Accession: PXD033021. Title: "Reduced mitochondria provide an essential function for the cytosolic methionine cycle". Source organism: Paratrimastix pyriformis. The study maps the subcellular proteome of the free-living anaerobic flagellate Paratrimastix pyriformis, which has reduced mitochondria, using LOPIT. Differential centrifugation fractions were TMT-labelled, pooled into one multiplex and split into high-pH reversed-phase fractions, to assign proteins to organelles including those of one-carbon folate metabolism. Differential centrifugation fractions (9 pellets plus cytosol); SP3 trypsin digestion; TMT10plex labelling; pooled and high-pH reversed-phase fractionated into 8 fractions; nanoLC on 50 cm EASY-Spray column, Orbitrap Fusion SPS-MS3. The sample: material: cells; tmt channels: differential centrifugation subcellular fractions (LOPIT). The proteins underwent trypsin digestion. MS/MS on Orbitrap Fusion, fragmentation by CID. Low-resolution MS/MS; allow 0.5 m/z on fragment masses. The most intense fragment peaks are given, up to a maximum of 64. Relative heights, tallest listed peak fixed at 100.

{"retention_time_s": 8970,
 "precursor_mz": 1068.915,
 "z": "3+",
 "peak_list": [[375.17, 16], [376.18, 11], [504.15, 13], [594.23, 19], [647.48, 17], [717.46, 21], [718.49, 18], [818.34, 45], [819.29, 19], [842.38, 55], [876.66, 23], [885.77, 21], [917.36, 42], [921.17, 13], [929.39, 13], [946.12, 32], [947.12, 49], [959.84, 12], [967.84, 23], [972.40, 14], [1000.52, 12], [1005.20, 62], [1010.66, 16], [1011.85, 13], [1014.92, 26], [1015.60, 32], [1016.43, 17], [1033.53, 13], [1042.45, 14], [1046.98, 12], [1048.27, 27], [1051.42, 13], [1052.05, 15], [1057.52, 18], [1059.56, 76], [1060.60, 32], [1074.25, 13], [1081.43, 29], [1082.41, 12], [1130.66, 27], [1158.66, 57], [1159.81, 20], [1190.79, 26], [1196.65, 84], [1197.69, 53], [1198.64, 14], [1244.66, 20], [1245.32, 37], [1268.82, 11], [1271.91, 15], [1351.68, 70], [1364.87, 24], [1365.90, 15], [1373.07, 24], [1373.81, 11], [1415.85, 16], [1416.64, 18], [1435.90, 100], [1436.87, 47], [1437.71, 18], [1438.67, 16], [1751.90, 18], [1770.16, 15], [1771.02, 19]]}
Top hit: (tmt)-LLAEADPAADPAAPTQATLVLQTNVESLR
Assignment confidence: confident
Calculated mass: 3203.7241 Da; Share of listed intensity explained: 66%; Bond coverage: 15 of 28; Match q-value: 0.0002; Residues the ladder does not order: L1-D6, P7-A8, P14-A17, L21-Q22, N24-V25, S27-R29
Peak labels:
375.17: y3
504.15: y4
647.48: b11²⁺
717.46: y6
818.34: y7
819.29: y7 13C
842.38: b6
876.66: y16-H2O²⁺
885.77: y16²⁺
917.36: b17²⁺
921.17: y17²⁺
929.39: y8-NH3
967.84: b18²⁺
1005.20: y19²⁺
1010.66: b8
1011.85: b8 13C
1042.45: y9-NH3
1059.56: y9
1060.60: y9 13C
1081.43: b9
1082.41: b9 13C
1158.66: y10
1159.81: y10 13C
1196.65: b10
1197.69: b10 13C
1244.66: b23²⁺
1271.91: y11
1351.68: b25²⁺
1364.87: b12
1365.90: b12 13C
1415.85: b26²⁺
1435.90: b13
1436.87: b13 13C
1770.16: y16
1771.02: y16 13C